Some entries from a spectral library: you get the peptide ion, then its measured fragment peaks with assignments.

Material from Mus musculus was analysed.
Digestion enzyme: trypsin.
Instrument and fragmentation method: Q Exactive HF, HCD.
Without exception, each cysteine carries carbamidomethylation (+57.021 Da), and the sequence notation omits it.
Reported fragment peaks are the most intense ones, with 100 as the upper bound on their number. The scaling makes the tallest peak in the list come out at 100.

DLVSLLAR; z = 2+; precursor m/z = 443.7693
120.081	16	?
129.102	9	?
130.065	5	?
130.086	5	?
132.080	3	?
136.075	4	?
138.091	1	?
141.102	7	?
143.117	3	?
147.113	5	?
149.044	1	?
156.102	4	?
158.092	8	y1-NH3
159.091	5	?
159.113	1	internal-VS-CO
167.055	6	?
170.059	4	?
171.112	2	?
173.128	7	?
175.119	23	y1
177.101	1	?
183.113	8	?
184.097	2	?
185.055	1	?
185.128	2	internal-LA
185.165	1	?
186.124	2	?
187.107	4	internal-VS
197.128	1	?
199.180	5	internal-LL-CO
201.123	100	a2
212.140	1	?
215.139	1	?
217.081	5	?
227.174	2	internal-LL
229.116	27	b2
239.092	1	?
240.096	2	?
246.155	4	y2
248.160	3	?
282.180	5	?
288.202	2	?
297.118	1	?
300.190	3	a3
304.955	3	?
304.997	1	?
314.206	3	internal-SLL
330.164	1	?
342.211	4	y3-NH3
342.997	1	?
344.191	7	?
359.027	23	?
359.239	8	y3
401.286	3	?
441.242	3	?
456.293	2	?
472.322	9	y4
559.355	58	y5
640.410	1	y6-H2O
658.423	38	y6
ID confidence: high

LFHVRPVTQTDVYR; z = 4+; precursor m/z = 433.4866
120.081	100	immonium F
127.086	11	?
129.102	46	?
130.065	10	?
130.086	14	?
136.075	60	immonium Y
141.102	7	?
143.117	13	?
147.112	14	?
150.055	5	?
155.118	9	?
157.133	7	?
158.092	18	y1-NH3
159.091	13	?
166.061	3	?
167.081	9	?
169.133	12	internal-PV-CO
170.059	8	?
171.112	12	?
173.128	11	?
175.118	87	y1
177.102	6	?
183.148	12	?
185.091	6	?
185.128	5	?
185.164	3	?
187.107	9	?
187.144	6	?
195.075	3	?
197.126	8	internal-PV
199.180	10	?
203.120	7	?
204.133	6	?
206.091	16	?
209.140	9	internal-HV-CO
211.144	7	?
217.136	9	?
221.127	39	?
222.521	4	?
227.175	6	?
233.164	34	a2
235.143	8	internal-VY-CO
237.133	12	internal-HV
239.150	6	?
245.130	7	?
249.122	53	?
257.134	6	?
261.160	9	b2
263.138	20	internal-VY
268.107	6	?
281.184	9	?
285.133	18	internal-FH
288.202	5	?
295.181	3	?
302.149	35	?
320.160	23	?
321.155	24	y2-NH3
327.197	3	b5²⁺
331.704	7	?
336.700	15	?
338.181	93	y2
344.195	6	?
345.707	10	?
354.217	12	?
356.696	5	?
362.204	3	?
369.678	7	?
372.222	7	?
380.203	6	b3-H2O
387.238	9	?
389.251	9	?
398.217	21	b3
409.733	8	?
411.262	5	?
419.241	3	y3-H2O
425.205	11	?
437.250	64	y3
451.253	5	?
466.776	7	b8-H2O²⁺
475.777	10	b8²⁺
484.291	8	?
501.241	7	?
517.772	3	?
534.263	3	y4-H2O
552.276	34	y4
575.327	22	?
589.349	7	?
635.339	6	?
636.351	3	?
653.327	9	y5
671.345	8	?
672.386	10	?
712.382	6	?
738.353	8	?
818.460	3	?
821.503	3	?
849.516	4	b7
859.456	3	?
932.543	8	b8-H2O
974.481	6	?
ID confidence: high